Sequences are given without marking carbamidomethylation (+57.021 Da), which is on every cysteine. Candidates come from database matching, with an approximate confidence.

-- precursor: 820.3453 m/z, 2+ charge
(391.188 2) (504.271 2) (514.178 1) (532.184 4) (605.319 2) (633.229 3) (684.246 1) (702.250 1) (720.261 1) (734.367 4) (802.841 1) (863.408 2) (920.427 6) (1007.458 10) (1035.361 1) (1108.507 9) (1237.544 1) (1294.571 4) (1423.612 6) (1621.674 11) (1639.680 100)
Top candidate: TDEGETSGEETIESR
Match probability: 99%
Mods: none
Theoretical neutral mass: 1638.6857 Da
Precursor error: -5.9 ppm
Matched intensity: 92%
Bonds covered: 11 of 14
Taxon: Periconia digitata
Neutral mass: 1638.676 Da
Peak annotations: 391.188 is y3; 504.271 is y4; 514.178 is b5-H2O; 532.184 is b5; 605.319 is y5; 633.229 is b6; 702.250 is b7-H2O; 720.261 is b7; 734.367 is y6; 863.408 is y7; 920.427 is y8; 1007.458 is y9; 1035.361 is b10; 1108.507 is y10; 1237.544 is y11; 1294.571 is y12; 1423.612 is y13; 1639.680 is p

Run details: Source species: Periconia digitata. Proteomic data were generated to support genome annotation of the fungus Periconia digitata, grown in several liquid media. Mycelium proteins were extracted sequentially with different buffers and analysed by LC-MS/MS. Sample details: strain: Y3 (CNCM I-4278); material: mycelium. Cleaved with trypsin. Spectra from timsTOF Pro.